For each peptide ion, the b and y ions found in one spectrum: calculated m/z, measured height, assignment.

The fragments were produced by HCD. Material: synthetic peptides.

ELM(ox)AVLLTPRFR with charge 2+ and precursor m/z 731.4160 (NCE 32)
175.12 | 839 y1;
243.13 | 414 b2;
322.19 | 181 y2;
390.17 | 489 b3;
451.78 | 138 y7^2;
461.21 | 330 b4;
501.32 | 383 y8^2;
536.83 | 319 y9^2;
560.27 | 404 b5;
575.34 | 606 y4;
610.35 | 351 y10^2;
666.89 | 361 y11^2;
673.36 | 213 b6;
676.39 | 595 y5;
789.47 | 733 y6;
902.56 | 999 y7;
1001.63 | 234 y8;
1072.66 | 330 y9;
1287.71 | 138 b11

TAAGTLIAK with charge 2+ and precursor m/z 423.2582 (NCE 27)
147.11 | 40 y1;
173.09 | 480 b2;
218.15 | 60 y2;
244.13 | 50 b3;
331.23 | 40 y3;
372.73 | 20 y8^2;
444.32 | 20 y4;
545.37 | 30 y5;
602.39 | 280 y6;
673.42 | 999 y7;
744.46 | 160 y8

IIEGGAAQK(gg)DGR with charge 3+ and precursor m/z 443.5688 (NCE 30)
175.12 | 80 y1;
227.18 | 420 b2;
232.14 | 759 y2;
295.16 | 20 y4^2;
347.17 | 629 y3;
356.22 | 30 b3;
359.19 | 90 y5^2;
394.70 | 260 y6^2;
430.22 | 210 y7^2;
458.73 | 220 y8^2;
487.24 | 330 y9^2;
551.77 | 240 y10^2;
589.31 | 999 y4;
608.31 | 130 y11^2;
717.36 | 769 y5;
788.40 | 799 y6;
859.44 | 140 y7;
916.46 | 190 y8;
973.48 | 430 y9;
1102.52 | 90 y10

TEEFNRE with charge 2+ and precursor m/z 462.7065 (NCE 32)
231.10 | 400 b2;
360.14 | 40 b3;
418.20 | 120 y3;
565.27 | 430 y4;
694.32 | 999 y5;
823.36 | 170 y6

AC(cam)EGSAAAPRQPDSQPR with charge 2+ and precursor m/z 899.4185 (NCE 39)
175.12 | 130 y1;
232.08 | 200 b2;
272.17 | 170 y2;
361.12 | 50 b3;
400.23 | 40 y3;
487.26 | 999 y4;
505.17 | 30 b5;
540.78 | 80 y9^2;
576.21 | 50 b6;
576.30 | 50 y10^2;
647.25 | 30 b7;
647.34 | 30 y12^2;
699.34 | 170 y6;
718.28 | 30 b8;
719.36 | 210 y14^2;
783.88 | 20 y15^2;
827.40 | 100 y7;
863.90 | 40 y16^2;
971.44 | 80 b10;
1099.49 | 40 b11;
1151.59 | 30 y10;
1311.57 | 490 b13;
1398.61 | 30 b14;
1526.67 | 60 b15

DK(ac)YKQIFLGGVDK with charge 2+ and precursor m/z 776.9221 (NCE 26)
147.11 | 330 y1;
262.14 | 519 y2;
286.14 | 809 b2;
361.21 | 50 y3;
418.23 | 140 y4;
449.20 | 460 b3;
475.25 | 639 y5;
552.82 | 70 y10^2;
588.34 | 290 y6;
634.36 | 350 y11^2;
705.36 | 250 b5;
719.41 | 999 y12^2;
735.40 | 529 y7;
818.44 | 360 b6;
848.49 | 360 y8;
965.51 | 260 b7;
976.55 | 669 y9;
1078.59 | 310 b8;
1104.64 | 529 y10;
1135.61 | 70 b9;
1192.64 | 80 b10;
1267.70 | 559 y11;
1291.70 | 240 b11;
1406.73 | 270 b12